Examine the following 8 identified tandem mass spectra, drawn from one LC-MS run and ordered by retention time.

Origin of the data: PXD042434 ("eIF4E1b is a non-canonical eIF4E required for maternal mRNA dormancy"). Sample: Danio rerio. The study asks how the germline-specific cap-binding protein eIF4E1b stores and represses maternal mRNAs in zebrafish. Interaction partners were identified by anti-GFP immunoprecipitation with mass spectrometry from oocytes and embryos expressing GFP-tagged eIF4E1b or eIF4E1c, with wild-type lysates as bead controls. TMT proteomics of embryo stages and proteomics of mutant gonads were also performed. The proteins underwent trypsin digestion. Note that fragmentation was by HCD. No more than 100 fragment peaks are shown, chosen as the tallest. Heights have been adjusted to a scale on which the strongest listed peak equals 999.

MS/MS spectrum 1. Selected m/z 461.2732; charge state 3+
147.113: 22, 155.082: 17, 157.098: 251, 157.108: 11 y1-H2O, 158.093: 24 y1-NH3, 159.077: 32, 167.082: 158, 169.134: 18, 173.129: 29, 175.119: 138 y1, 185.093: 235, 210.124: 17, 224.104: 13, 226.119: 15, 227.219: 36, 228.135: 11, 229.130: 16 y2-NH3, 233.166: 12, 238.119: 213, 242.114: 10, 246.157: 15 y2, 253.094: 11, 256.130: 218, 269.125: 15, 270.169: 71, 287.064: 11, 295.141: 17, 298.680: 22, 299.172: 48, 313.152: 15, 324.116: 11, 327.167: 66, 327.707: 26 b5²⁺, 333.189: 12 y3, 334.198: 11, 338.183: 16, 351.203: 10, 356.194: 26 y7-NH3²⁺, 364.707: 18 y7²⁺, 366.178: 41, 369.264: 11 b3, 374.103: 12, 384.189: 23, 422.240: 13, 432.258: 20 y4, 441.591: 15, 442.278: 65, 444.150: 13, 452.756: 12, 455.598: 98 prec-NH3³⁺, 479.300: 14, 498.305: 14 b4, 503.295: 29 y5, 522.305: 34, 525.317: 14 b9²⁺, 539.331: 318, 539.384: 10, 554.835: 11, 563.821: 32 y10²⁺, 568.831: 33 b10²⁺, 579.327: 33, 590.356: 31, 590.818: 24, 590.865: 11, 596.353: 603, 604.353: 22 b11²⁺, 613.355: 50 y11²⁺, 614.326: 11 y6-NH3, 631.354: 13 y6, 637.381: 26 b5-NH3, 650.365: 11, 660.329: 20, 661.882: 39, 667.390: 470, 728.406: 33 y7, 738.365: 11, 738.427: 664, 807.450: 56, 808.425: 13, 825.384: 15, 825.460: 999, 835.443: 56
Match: RVLERPQAVSAR (0.90)
Order taken from the database: none

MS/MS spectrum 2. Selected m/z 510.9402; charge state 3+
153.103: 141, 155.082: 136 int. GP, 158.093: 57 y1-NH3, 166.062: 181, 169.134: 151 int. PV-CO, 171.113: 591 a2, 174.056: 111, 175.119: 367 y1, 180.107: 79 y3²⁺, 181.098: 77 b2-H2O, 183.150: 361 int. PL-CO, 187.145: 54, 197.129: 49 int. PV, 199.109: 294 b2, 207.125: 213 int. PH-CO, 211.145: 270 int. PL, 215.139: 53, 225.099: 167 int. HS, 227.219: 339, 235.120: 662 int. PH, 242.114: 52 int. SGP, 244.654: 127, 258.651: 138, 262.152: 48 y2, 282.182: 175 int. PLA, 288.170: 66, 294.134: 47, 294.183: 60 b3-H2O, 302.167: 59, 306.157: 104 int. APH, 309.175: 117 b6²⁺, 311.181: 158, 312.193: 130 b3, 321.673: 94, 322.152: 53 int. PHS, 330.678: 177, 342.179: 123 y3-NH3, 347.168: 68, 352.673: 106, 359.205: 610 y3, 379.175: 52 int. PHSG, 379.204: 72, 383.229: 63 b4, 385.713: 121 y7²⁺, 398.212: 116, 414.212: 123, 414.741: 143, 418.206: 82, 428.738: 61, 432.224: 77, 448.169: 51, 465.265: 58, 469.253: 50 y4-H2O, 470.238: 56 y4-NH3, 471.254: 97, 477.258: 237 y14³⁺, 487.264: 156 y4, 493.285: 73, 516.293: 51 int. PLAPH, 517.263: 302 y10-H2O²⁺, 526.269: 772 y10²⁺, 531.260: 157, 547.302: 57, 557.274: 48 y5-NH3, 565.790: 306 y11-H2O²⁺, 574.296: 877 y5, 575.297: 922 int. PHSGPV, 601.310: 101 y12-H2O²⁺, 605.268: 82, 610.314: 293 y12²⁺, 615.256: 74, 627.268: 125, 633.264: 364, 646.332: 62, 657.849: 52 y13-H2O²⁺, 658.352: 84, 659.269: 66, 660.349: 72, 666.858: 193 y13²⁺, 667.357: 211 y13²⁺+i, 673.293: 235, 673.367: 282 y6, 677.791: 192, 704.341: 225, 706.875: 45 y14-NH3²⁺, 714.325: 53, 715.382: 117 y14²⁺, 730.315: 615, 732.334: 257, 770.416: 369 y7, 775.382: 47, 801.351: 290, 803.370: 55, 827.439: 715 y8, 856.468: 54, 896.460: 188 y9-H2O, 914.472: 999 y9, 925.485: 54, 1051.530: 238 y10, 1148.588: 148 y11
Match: TPLAPHSGPVSQPSR (0.99)
Protein's organism: Danio rerio
Order taken from the database: none

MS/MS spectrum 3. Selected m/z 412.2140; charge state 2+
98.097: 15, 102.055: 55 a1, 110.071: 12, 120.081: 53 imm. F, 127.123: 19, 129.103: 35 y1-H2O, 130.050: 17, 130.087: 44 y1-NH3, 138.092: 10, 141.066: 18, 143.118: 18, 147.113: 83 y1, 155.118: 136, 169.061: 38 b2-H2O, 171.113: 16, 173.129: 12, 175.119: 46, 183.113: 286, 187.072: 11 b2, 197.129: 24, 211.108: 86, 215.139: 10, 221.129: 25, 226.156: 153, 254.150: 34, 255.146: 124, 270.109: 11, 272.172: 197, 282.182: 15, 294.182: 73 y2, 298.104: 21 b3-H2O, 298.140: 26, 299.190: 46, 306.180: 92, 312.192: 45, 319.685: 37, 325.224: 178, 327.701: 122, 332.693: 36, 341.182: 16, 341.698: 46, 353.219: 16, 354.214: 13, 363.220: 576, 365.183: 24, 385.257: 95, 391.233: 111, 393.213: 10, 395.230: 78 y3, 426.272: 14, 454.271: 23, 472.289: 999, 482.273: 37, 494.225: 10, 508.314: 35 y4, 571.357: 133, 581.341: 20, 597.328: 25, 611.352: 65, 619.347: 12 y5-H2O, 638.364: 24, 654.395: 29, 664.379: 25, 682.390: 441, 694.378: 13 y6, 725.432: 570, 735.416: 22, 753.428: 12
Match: EGELTFK (0.90)
Order taken from the database: none

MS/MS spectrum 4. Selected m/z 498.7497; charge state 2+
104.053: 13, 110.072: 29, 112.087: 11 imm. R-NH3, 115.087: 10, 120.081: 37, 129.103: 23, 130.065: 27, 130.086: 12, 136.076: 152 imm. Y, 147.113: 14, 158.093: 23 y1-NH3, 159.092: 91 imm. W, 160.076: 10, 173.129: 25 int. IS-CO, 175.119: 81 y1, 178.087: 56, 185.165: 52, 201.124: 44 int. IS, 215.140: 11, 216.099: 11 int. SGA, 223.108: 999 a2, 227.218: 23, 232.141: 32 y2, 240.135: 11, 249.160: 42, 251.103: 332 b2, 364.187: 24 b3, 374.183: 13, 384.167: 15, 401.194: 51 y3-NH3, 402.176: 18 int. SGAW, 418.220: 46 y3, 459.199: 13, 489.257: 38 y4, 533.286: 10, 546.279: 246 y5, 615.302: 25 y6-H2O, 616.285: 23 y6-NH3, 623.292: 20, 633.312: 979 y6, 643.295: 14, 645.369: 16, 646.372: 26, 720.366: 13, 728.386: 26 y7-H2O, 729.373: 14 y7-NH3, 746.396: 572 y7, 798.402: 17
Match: SYISGAWGR (0.99)
Order taken from the database: S1-Y2

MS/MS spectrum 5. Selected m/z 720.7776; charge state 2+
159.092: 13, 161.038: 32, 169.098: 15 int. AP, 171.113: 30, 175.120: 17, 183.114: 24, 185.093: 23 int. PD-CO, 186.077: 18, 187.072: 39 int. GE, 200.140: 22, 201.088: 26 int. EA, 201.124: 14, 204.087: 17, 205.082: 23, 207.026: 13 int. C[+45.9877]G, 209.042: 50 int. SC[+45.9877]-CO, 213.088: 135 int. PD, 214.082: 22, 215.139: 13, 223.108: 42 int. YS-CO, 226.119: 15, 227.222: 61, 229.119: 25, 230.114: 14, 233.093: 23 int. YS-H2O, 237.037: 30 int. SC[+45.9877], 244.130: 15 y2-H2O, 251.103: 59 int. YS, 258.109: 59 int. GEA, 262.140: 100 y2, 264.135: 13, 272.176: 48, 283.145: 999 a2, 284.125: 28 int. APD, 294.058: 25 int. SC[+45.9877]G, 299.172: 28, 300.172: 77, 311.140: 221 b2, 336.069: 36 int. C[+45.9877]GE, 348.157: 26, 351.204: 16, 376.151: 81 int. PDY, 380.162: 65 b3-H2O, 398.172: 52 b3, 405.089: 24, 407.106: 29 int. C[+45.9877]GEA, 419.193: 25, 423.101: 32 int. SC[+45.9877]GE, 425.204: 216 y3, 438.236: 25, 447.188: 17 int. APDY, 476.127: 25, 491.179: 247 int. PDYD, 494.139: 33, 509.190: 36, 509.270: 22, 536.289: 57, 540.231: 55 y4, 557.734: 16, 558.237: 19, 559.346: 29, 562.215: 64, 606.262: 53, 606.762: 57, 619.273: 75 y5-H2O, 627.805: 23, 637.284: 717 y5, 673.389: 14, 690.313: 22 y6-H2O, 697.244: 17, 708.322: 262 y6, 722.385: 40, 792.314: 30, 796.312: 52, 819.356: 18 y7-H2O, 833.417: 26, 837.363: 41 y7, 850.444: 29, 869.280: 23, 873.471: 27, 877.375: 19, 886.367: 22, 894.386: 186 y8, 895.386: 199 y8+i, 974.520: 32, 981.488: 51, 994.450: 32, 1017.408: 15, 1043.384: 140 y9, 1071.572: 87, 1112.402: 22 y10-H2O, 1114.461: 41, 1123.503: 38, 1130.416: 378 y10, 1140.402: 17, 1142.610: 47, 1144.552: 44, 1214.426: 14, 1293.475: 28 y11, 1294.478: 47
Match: FYSC[+45.9877]GEAPDYDK (0.90)
Protein's organism: Danio rerio

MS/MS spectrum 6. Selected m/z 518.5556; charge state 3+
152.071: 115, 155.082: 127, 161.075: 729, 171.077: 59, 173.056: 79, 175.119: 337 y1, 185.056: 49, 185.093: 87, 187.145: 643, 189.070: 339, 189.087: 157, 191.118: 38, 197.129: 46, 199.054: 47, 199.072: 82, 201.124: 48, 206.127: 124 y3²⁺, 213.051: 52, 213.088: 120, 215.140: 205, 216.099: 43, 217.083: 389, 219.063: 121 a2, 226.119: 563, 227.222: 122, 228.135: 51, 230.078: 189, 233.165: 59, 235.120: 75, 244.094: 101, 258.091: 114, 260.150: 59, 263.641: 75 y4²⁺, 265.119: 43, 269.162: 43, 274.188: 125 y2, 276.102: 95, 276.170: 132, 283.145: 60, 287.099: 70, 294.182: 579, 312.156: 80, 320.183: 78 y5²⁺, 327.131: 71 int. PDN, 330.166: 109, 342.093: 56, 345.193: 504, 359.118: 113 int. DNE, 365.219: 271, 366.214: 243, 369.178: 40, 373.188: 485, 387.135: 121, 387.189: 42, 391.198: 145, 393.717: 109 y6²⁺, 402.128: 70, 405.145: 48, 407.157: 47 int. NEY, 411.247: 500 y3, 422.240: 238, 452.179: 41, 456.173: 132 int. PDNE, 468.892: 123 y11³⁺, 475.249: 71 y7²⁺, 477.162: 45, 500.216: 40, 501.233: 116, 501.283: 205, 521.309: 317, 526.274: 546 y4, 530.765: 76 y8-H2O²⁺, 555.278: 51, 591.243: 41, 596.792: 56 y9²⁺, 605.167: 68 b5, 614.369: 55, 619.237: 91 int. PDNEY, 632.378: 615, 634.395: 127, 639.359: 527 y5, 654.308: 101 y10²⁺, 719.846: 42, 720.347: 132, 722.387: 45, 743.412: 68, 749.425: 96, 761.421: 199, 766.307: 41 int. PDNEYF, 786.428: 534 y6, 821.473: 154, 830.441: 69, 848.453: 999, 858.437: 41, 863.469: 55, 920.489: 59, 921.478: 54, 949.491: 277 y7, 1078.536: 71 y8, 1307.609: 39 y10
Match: C[+45.9877]PDNEYFLDHVR (0.90)

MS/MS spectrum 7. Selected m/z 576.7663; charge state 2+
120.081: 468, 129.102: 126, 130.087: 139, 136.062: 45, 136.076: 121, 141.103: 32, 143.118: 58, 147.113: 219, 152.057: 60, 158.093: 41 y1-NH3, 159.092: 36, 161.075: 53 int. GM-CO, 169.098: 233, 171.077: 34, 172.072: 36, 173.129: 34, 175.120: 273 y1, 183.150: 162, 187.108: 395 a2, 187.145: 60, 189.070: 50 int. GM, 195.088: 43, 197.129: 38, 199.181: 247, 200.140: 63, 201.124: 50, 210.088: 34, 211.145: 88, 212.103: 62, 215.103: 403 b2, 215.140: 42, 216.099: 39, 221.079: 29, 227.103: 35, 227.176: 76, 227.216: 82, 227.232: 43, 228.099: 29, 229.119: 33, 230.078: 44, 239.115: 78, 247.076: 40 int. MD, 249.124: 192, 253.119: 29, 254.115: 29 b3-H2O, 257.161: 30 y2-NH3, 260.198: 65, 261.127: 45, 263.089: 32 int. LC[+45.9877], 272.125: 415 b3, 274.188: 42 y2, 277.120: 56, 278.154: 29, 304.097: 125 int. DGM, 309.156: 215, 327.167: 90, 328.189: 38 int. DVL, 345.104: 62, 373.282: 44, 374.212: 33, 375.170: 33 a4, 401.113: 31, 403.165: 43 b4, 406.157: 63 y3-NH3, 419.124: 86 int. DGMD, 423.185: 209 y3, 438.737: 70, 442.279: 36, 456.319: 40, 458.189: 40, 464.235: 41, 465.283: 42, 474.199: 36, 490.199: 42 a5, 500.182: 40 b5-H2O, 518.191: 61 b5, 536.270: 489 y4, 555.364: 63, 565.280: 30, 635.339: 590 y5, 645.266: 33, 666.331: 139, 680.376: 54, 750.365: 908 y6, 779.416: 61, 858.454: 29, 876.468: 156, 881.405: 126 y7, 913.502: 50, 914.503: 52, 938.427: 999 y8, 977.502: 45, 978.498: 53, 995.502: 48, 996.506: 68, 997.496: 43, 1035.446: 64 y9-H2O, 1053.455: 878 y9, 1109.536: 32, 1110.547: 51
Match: VDGMDVLC[+45.9877]VR (0.90)
Protein's organism: Danio rerio

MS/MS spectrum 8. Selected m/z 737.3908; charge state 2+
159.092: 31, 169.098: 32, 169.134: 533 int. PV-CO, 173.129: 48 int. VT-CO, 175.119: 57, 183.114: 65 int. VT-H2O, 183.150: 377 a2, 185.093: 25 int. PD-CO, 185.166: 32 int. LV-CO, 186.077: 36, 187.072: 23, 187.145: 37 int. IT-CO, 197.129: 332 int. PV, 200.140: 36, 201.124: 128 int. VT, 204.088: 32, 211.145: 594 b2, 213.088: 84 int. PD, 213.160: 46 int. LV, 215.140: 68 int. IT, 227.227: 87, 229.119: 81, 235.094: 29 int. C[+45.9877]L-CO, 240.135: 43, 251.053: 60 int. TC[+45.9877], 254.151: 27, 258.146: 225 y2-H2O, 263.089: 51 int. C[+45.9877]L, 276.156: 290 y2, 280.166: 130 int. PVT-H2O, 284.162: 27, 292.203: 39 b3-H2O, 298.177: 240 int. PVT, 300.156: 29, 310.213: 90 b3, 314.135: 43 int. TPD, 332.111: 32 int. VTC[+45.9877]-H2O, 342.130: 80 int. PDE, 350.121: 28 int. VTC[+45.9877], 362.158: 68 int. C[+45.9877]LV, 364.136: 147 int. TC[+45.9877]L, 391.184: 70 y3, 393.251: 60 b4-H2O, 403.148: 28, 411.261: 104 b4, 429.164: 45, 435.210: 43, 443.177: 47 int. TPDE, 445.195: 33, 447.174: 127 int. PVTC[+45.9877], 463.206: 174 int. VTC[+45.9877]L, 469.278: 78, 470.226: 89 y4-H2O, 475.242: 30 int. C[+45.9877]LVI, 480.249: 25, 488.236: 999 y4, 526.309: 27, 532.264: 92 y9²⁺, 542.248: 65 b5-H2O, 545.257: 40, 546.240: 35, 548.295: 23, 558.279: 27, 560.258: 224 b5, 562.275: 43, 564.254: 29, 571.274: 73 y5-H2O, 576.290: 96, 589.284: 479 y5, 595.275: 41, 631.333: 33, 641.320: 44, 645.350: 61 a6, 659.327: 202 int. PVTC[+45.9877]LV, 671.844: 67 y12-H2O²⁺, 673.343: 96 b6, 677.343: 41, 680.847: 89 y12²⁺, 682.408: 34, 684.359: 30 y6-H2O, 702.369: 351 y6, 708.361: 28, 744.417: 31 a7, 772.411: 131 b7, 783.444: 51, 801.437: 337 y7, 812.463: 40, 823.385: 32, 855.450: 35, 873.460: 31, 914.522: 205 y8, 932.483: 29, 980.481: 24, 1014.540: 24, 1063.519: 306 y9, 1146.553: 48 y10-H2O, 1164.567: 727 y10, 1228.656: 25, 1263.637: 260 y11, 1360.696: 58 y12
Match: LPVTC[+45.9877]LVITPDEK (0.90)
Protein's organism: Danio rerio